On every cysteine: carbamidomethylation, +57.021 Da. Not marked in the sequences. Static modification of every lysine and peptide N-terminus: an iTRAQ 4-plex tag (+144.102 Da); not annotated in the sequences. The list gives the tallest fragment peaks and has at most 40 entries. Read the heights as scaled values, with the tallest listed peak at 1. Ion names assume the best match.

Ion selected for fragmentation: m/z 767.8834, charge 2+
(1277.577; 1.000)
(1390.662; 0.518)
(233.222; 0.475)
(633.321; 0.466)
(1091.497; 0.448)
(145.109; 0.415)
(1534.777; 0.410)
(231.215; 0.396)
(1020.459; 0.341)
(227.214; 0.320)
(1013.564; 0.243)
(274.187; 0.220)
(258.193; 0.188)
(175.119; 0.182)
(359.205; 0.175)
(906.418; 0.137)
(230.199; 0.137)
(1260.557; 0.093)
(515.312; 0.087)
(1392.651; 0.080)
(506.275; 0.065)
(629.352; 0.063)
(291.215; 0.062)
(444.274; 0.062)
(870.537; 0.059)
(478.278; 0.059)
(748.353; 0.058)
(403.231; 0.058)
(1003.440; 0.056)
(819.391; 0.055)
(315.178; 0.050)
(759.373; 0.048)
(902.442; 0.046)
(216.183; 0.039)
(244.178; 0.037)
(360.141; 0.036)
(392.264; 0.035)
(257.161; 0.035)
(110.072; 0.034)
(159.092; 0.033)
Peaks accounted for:
mz,ion
175.119,y1 +R
274.187,y2 +V
403.231,y3 +E
633.321,y5 +TE
748.353,y6 +D
819.391,y7 +A
906.418,y8 +S
1020.459,y9 +N
1091.497,y10 +A
1277.577,y11 +W
258.193,b1 +I
444.274,b2 +W
515.312,b3 +A
629.352,b4 +N
902.442,b7 +SAD
257.161,y2-NH3
1003.440,y9-NH3
1260.557,y11-NH3
230.199,a1
759.373,precursor-NH3++
360.141,internal-TEE
159.092,imm(W)
145.109,intact tag
Suggested sequence: IWANSADTEEVR
Certainty: confident
Close rivals: -
PTMs: only the fixed ones
Chemical formula: C63[13C]3H103N18[15N]O23
Calculated mass: 1533.7545 Da
Backbone bonds with an ion: 10 of 11
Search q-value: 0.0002
Residues the ladder does not order: T8-E9

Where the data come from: Taxonomy: Neisseria gonorrhoeae. Conditions of this sample: material: cells; medium: GC agar; time: 20 h growth; extract: whole-cell lysate, tryptic peptides; itraq channels: reference strain ATCC 49226 (114) and three cephalosporin-resistant clinical isolates (115, 116, 117). Digestion protease: trypsin. Acquisition instrument: Q Exactive.